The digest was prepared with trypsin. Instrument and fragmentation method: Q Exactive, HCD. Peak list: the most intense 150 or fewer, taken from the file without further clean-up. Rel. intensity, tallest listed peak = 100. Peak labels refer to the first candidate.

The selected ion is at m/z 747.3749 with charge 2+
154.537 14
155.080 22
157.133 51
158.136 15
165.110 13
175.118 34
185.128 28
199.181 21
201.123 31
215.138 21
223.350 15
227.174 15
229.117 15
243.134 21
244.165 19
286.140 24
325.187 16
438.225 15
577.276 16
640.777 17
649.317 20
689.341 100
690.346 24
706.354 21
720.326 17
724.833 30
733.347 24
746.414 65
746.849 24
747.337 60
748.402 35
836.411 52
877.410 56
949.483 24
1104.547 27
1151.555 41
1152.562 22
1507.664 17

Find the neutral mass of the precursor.
Neutral mass: 1492.735 Da; formula: (m/z − 1.00728) × 2.

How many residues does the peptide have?
Its length is 13 residues.

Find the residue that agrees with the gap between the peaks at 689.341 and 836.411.
A residue mass of 147.068, that of phenylalanine (F), matches the observed gap of 147.070.

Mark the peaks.
y1 at 175.118, y6 at 689.341, y7 at 836.411, y8 at 949.483, y10 at 1151.555, b2 at 215.138, b3-H2O at 325.187, y6 M+1 at 690.346, y10 M+1 at 1152.562

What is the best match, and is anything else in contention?
ITQSDIFPSIC[+57.0215]GR
Assignment confidence: firm

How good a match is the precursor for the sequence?
Error in ppm: +0.6 (calculated m/z 747.3745).

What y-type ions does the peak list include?
y1, y6, y7, y8 and y10.

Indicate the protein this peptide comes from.
Glutamate synthase small subunit gltD (gltD, O67845), residues 83 to 95.

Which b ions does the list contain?
b2.